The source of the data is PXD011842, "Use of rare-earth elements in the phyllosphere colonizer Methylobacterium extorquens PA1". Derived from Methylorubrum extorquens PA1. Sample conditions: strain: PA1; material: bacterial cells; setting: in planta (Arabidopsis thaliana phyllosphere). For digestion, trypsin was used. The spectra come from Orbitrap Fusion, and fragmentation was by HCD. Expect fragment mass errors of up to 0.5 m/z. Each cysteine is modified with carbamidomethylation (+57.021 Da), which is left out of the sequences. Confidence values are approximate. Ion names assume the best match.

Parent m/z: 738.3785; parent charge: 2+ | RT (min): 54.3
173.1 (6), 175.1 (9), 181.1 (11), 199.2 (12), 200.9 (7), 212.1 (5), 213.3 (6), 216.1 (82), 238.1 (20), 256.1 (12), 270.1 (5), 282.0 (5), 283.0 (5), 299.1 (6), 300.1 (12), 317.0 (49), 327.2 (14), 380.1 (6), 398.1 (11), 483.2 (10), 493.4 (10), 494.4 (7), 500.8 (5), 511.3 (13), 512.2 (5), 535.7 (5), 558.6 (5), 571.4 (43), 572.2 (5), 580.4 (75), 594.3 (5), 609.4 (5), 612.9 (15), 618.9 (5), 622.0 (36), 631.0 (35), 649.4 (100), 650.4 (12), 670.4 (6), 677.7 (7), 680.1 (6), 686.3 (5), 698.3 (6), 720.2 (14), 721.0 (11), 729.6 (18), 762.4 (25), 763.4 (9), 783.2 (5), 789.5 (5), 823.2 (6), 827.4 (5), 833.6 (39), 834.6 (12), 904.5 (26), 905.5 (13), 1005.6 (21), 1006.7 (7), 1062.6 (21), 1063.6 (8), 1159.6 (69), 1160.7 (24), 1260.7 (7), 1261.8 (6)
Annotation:
649.4: y5
216.1: b2
580.4: y11^2+
1159.6: y11
317.0: b3
571.4: y11-18^2+
833.6: y7
622.0: y12-18^2+
631.0: y12^2+
904.5: y8
762.4: y6
1160.7: y11 isotope
1062.6: y10
1005.6: y9
729.6: parent-18^2+
905.5: y8 isotope
300.1: b3-17
199.2: b2-17
834.6: y7 isotope
650.4: y5 isotope
763.4: y6 isotope
175.1: y1
1063.6: y10 isotope
1260.7: y12
1006.7: y9 isotope
299.1: b3-18
1261.8: y12 isotope
827.4: b9
Likeliest peptide: SQTPGTAALPFTER
ID confidence: 0.99
Modified residues: none | Theoretical neutral mass: 1474.7416 Da | Mass error: +0.6 ppm | Backbone bonds with an ion: 9 of 13 | Precursor neutral mass: 1474.742 Da